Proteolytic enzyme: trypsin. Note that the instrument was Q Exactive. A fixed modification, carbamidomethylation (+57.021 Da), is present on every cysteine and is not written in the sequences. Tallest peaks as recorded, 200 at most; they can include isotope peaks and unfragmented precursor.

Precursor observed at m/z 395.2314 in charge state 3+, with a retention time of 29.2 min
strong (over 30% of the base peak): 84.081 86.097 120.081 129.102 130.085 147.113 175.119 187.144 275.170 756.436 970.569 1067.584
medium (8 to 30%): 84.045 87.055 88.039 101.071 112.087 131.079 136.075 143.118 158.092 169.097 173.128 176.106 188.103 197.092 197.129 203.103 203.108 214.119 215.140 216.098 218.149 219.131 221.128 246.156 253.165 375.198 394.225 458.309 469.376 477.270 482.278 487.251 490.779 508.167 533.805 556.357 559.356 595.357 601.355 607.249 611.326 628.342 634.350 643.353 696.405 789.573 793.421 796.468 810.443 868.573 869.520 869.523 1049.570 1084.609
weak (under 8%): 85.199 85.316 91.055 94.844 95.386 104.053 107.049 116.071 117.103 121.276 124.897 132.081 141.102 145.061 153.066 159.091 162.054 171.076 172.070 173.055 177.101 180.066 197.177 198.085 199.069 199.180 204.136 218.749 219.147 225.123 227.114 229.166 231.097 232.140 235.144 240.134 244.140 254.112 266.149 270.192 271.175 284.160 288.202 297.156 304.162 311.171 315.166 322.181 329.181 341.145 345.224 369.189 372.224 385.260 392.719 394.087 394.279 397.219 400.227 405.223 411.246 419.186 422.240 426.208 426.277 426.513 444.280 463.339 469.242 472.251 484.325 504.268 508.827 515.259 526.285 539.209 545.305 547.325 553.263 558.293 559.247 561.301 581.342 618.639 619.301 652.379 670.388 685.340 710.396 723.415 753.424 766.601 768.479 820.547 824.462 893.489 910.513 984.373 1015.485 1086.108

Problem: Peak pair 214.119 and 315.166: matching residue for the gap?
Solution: The step is 101.047; threonine (T) has residue mass 101.048 and matches it.

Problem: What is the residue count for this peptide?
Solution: It has 11 residues.

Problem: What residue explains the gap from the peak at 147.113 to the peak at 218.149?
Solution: The distance between the peaks is 71.036, which fits the residue mass of alanine (A), 71.037.

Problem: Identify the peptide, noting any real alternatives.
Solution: VNTLIRPDGAK - very high

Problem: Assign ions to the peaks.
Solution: 84.081 K-17 immonium, 86.097 L/I immonium, 87.055 N immonium, 88.039 D immonium, 112.087 R-17 immonium, 129.102 y1-18, 130.085 y1-17, 147.113 y1, 197.092 b2-17, 214.119 b2, 218.149 y2, 275.170 y3, 297.156 b3-18, 311.171 int NTL-18, 315.166 b3, 322.181 y6^2, 329.181 int NTL, 341.145 int PDGA, 369.189 int RPD, 426.208 int RPDG, 469.242 y5-18, 477.270 y9-17^2, 484.325 int TLIR, 487.251 y5, 533.805 y10-18^2, 643.353 y6, 756.436 y7, 869.520 y8, 970.569 y9, 1067.584 y10-17, 1084.609 y10

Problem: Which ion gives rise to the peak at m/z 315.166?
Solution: m/z 315.166 corresponds to b3, i.e. the first 3 residues (VNT), charge 1+.

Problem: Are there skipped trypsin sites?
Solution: No site was missed.

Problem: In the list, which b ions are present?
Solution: b2 and b3.

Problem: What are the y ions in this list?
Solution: y1, y2, y3, y5, y6, y7, y8, y9 and y10.